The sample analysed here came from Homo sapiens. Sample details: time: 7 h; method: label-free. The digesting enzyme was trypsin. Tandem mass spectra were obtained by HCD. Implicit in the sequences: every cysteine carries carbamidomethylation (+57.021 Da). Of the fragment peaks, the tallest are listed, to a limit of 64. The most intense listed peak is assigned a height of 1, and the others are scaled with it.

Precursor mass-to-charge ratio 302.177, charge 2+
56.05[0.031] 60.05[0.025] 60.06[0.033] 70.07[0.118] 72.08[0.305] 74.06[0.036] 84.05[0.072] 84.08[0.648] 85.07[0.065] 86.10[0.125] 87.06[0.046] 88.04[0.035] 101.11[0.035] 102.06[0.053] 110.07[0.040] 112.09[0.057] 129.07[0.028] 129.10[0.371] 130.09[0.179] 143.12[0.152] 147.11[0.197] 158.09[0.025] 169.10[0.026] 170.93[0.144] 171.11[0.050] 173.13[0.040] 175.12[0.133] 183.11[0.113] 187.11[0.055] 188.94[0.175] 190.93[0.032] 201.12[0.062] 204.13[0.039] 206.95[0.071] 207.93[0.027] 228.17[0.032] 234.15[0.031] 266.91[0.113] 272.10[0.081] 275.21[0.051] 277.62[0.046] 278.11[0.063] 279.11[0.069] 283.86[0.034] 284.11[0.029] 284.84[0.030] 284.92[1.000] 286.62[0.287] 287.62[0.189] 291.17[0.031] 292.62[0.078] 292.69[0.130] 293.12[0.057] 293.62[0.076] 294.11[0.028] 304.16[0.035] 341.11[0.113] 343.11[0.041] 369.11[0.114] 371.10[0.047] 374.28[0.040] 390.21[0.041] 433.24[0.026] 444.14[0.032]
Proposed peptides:
1. IGAGASK, probability 75%
Observed mass: 602.339 Da
Labelled peaks: [(60.05, "imm S"), (84.08, "imm K-NH3"), (86.10, "imm L/I"), (101.11, "imm K"), (129.10, "y(1)-H2O"), (130.09, "y(1)-NH3"), (143.12, "a(2)"), (147.11, "y(1)"), (171.11, "b(2)"), (234.15, "y(2)"), (433.24, "y(5)")]